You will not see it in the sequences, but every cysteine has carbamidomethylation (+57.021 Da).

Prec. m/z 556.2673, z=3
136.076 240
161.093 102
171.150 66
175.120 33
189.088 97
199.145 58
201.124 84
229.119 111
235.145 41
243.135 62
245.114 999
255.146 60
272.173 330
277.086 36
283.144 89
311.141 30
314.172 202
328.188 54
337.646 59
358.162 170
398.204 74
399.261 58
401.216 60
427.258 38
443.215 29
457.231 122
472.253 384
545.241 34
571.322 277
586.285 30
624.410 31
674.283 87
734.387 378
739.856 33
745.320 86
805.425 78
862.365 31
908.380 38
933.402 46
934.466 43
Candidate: TSPTAQM(+15.99)EAYVAEPR
Reliability: 99%
Modifications: oxidation on M7
Elemental formula: C70H111N19O26S
Monoisotopic mass: 1665.7668 Da
Share of listed intensity explained: 50%
Backbone bonds with an ion: 10 of 14
Protein: NHS-like protein 2 (NHSL2, Q5HYW2)
Residues: 1016-1030
Protein's organism: Homo sapiens
Observed mass: 1665.780 Da
Order not shown by the fragments: T1-S2, P3-Q6
Fragment assignments:
- 136.076: imm(Y)
- 161.093: a2+
- 175.120: y1+
- 189.088: b2+
- 255.146: y2-NH3+
- 272.173: y2+
- 277.086: int(M(+15.99)E)
- 398.204: int(PTAQ)
- 401.216: y3+
- 472.253: y4+
- 545.241: int(PTAQM(+15.99))
- 571.322: y5+
- 586.285: b6+
- 674.283: int(PTAQM(+15.99)E)
- 734.387: y6+
- 739.856: y13++
- 805.425: y7+
- 862.365: b8+
- 933.402: b9+
- 934.466: y8+

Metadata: The sample analysed here came from Homo sapiens. The experiment used HCD for fragmentation.